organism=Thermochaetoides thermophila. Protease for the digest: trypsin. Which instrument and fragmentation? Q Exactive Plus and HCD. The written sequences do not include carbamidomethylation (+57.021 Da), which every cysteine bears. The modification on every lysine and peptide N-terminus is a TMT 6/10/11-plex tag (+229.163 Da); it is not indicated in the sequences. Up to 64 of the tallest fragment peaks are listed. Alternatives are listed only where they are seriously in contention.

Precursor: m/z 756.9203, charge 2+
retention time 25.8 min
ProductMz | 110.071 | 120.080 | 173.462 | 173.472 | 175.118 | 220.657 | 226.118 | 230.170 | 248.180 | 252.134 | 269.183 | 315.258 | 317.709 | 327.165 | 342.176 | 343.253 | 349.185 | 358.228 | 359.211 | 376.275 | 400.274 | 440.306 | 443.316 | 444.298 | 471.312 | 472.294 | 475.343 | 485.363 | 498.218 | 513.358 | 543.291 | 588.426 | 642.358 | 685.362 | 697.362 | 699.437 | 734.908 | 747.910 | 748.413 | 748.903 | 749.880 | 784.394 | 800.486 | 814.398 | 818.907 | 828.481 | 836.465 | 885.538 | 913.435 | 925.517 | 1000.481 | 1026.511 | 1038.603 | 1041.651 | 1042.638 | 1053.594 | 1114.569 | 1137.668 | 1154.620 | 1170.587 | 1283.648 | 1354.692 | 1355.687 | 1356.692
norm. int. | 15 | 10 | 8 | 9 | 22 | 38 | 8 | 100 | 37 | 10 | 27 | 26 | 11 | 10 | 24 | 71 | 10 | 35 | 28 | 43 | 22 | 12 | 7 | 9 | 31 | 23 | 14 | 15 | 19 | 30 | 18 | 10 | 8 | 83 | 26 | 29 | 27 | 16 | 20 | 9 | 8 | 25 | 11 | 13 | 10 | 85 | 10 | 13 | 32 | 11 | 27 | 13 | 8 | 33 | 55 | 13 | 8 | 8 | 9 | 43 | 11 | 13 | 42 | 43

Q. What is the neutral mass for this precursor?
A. 1511.826 Da. Working: subtract the proton mass 1.00728 from the m/z, then multiply by 2.

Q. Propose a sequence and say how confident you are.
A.
  LGLWEPQTPSR, 99%

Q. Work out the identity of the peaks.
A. 230.170 = cleaved tag, 828.481 = b5, 685.362 = y6, 343.253 = b1, 1170.587 = y10, 513.358 = b3, 699.437 = b4, 1000.481 = y8, 315.258 = a1, 342.176 = y3-NH3, 400.274 = b2, 175.118 = y1, 748.413 = p-NH3^2, 747.910 = p-H2O^2, 485.363 = a3, 814.398 = y7, 1053.594 = b7, 800.486 = a5, 327.165 = internal-PQT

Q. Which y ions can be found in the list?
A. y1, y6, y7, y8 and y10.